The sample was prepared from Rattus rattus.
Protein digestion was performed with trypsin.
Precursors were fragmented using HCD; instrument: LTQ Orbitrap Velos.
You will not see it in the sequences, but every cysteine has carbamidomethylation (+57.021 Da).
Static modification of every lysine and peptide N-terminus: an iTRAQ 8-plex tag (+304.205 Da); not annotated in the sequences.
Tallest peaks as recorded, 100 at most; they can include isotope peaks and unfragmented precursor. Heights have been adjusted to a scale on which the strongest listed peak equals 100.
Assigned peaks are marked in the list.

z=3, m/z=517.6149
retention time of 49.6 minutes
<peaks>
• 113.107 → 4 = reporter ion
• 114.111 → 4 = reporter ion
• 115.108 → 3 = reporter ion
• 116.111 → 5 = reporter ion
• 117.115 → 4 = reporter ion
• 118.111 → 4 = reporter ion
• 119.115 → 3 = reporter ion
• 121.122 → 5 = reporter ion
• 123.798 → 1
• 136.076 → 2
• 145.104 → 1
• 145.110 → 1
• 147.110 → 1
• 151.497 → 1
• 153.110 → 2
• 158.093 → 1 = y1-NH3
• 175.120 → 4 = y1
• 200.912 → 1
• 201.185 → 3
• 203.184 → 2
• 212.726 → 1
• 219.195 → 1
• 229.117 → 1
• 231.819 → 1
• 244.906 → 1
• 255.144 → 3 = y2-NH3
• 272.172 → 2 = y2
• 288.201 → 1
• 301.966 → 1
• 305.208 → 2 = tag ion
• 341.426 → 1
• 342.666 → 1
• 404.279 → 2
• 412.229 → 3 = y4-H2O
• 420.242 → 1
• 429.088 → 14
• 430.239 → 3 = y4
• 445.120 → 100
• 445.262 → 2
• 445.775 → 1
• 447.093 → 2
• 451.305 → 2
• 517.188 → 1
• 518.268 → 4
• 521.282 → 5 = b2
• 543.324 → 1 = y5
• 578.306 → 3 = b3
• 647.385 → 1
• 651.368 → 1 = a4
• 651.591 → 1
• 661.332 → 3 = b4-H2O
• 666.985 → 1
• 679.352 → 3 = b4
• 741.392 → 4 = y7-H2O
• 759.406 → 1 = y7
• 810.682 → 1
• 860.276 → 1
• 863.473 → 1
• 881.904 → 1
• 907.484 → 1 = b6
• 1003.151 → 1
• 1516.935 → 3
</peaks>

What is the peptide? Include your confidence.
  TDGTLDTLGTPR 99%